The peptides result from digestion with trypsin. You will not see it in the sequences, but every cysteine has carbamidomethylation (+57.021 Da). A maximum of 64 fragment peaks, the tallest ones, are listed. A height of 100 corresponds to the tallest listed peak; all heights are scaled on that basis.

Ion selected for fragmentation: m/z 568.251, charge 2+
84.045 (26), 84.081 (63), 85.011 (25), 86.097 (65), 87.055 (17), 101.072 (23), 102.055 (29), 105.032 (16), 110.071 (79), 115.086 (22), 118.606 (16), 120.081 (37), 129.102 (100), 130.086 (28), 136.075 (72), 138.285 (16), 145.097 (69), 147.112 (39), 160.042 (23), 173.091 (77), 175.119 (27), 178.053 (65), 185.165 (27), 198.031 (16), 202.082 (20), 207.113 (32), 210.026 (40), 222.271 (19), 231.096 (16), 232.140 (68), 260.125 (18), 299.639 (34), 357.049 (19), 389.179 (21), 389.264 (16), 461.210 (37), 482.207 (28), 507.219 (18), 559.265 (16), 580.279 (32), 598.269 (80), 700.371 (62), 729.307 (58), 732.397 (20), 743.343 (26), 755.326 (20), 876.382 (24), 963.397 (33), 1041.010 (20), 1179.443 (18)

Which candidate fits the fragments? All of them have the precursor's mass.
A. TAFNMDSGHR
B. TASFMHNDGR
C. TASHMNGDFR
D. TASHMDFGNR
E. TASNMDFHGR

Result: B, TASFMHNDGR. b and y ions matched to peaks: 4 for A, 11 for B, 6 for C, 6 for D and 7 for E.

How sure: very high, 99%
Interpreted peaks:
- 175.12: y1
- 232.14: y2
- 461.21: y4
- 598.27: y5
- 299.64: y5++
- 729.31: y6
- 876.38: y7
- 963.40: y8
- 482.21: y8++
- 173.09: b2
- 260.13: b3
- 389.18: b4-H2O
- 145.10: a2
- 87.06: imm. N
- 110.07: imm. H
- 120.08: imm. F